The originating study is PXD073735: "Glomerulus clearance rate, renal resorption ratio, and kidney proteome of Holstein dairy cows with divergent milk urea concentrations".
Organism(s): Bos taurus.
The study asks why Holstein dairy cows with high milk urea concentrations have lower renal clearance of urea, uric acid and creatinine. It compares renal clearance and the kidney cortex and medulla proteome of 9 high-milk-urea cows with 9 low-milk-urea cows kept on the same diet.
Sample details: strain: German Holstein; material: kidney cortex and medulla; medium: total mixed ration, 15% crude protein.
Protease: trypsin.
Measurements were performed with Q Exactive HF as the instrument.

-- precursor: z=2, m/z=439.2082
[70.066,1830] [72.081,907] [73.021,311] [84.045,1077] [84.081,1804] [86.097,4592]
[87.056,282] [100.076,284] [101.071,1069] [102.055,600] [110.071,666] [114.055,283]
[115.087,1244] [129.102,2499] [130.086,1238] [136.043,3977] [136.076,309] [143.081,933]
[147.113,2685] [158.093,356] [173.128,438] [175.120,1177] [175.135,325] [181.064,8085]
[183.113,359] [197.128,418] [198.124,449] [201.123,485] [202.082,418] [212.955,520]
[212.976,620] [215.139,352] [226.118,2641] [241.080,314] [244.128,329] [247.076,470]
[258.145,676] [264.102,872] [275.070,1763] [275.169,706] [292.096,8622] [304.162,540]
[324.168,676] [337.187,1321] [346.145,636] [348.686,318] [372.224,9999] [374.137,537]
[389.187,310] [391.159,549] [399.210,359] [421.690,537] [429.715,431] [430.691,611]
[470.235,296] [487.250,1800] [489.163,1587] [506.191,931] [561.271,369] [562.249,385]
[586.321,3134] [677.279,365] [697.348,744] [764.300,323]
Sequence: M(+31.99)QVDPQK
Reliability: 90%
Modified residues: dioxidation on M1
Intensity explained: 63%
Backbone bonds with an ion: 5 of 6
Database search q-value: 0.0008
Protein match: Solute carrier family 25 member 3 (SLC25A3, P12234)
Position in protein: 93-99
Organism: Bos taurus
Residues the ladder does not order: M1-Q2
Fragment matches: {"y1 +K": 147.11, "y2 +Q": 275.17, "y3 +P": 372.22, "y4 +D": 487.25, "y4^2": 244.13, "y5 +V": 586.32, "b2 +M(+31.99)Q": 292.10, "b4 +VD": 506.19, "y1-H2O": 129.10, "y1-NH3": 130.09, "y2-NH3": 258.15, "y6-NH3": 697.35, "y6-H2O^2": 348.69, "b2-NH3": 275.07, "b3-NH3": 374.14, "b4-NH3": 489.16, "a1": 136.04, "a2": 264.10, "prec-NH3^2": 430.69, "int(PQ-CO)": 198.12, "int(PQ)": 226.12, "immonium P": 70.07, "immonium V": 72.08, "immonium Q-NH3": 84.05, "immonium K-NH3": 84.08, "immonium Q": 101.07}